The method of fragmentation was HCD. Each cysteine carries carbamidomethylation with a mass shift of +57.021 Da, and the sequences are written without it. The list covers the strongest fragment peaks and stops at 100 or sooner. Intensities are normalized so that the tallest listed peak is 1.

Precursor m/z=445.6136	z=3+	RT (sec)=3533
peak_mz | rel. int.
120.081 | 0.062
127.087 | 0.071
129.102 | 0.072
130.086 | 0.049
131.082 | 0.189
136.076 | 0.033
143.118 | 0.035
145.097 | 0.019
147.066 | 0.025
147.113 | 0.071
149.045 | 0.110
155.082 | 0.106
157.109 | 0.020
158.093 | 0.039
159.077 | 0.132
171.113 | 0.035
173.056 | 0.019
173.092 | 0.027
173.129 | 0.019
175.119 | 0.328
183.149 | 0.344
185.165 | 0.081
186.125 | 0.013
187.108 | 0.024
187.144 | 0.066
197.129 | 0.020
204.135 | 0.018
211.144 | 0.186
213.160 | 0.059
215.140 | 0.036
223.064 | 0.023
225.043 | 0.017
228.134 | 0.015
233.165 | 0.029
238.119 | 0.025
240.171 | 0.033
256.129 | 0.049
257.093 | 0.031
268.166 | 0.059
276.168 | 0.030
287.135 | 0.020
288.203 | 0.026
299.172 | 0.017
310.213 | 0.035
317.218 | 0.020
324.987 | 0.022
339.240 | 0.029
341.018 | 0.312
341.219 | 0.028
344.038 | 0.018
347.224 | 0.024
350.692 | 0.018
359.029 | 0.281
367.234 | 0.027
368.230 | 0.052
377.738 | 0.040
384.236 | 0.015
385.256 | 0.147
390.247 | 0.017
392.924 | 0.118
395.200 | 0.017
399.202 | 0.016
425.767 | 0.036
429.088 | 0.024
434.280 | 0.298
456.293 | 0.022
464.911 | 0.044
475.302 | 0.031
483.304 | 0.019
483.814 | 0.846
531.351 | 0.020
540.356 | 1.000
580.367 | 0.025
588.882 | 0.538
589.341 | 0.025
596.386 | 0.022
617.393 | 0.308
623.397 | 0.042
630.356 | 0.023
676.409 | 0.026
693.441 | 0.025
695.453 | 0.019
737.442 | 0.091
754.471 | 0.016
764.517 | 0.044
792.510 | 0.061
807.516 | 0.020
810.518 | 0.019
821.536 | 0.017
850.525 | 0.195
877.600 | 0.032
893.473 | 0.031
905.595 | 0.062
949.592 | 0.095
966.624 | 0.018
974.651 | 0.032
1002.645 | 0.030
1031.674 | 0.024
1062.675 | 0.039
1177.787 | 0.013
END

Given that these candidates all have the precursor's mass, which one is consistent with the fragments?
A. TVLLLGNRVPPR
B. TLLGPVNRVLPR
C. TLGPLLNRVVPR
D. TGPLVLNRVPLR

D; TGPLVLNRVPLR. A count of matched b and y ions gives 5 for A, 6 for B, 6 for C and 13 for D.

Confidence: 99%
Ion assignments: 540.356 (y9^2), 483.814 (y8^2), 588.882 (y10^2), 183.149 (int PL-28), 175.119 (y1), 617.393 (y11^2), 434.280 (y7^2), 850.525 (y7-17), 131.082 (a2), 211.144 (int PL), 385.256 (y3), 159.077 (b2), 392.924 (y10^3), 155.082 (int GP), 949.592 (y8-17), 737.442 (y6-17), 185.165 (int LV-28), 127.087 (int GP-28), 268.166 (int GPL), 213.160 (int LV), 368.230 (y3-17), 256.129 (b3), 623.397 (y5-17), 377.738 (y6^2), 1062.675 (y9-17), 158.093 (y1-17), 425.767 (y7-17^2), 310.213 (int PLV), 475.302 (y8-17^2), 367.234 (int GPLV), 288.203 (y2), 580.367 (y10-17^2), 693.441 (int PLVLNR), 238.119 (b3-18), 197.129 (int VP), 157.109 (y1-18), 483.304 (int VLNR), 966.624 (y8), 754.471 (y6), 384.236 (int LNR), 228.134 (a3)